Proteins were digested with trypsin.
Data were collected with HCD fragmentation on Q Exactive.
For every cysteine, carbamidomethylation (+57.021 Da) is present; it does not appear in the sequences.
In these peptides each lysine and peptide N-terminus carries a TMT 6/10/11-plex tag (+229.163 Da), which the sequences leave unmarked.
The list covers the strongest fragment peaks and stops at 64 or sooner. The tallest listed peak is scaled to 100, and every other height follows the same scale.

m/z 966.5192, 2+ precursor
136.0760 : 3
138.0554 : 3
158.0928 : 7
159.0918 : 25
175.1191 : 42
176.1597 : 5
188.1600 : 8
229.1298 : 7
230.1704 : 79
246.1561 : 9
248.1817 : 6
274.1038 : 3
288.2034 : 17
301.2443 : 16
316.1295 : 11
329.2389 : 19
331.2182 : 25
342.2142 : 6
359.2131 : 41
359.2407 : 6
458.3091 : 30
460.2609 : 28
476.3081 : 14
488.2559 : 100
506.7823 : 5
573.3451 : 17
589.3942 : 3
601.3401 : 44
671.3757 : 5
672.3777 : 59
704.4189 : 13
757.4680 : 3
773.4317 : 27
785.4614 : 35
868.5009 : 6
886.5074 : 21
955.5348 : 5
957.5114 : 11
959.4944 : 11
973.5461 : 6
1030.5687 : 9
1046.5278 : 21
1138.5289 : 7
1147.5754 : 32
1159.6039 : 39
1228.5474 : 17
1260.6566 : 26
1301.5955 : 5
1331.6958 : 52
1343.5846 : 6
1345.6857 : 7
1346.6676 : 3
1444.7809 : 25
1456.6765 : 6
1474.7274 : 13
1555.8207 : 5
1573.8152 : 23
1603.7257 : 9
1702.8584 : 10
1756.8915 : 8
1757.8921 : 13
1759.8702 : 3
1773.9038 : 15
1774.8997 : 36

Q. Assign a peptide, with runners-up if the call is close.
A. EEIALTSGEWEVLAR
Chance of being right: 0.99

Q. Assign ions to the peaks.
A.
y1-NH3 158.09
imm W 159.09
y1 175.12
y2-NH3 229.13
whole tag 230.17
y2 246.16
int SGE 274.10
int EW 316.13
a1 331.22
y3-NH3 342.21
b1 359.21
y3 359.24
y4 458.31
a2 460.26
b2 488.26
a3 573.35
b3 601.34
b4 672.38
a5 757.47
y6 773.43
b5 785.46
b6-H2O 868.50
b6 886.51
b7-H2O 955.53
p-H2O^2+ 957.51
y8 959.49
b7 973.55
b8 1030.57
y9 1046.53
y10 1147.58
b9 1159.60
y11 1260.66
y12 1331.70
b10 1345.69
y13 1444.78
b11 1474.73
y14-H2O 1555.82

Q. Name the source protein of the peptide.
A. Dipeptidyl peptidase 9 (DPP9, Q86TI2), residues 485 to 499.

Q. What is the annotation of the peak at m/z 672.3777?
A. m/z 672.3777 is due to b4, that is, the first 4 residues (EEIA), charge 1+.

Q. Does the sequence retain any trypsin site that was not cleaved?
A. Zero.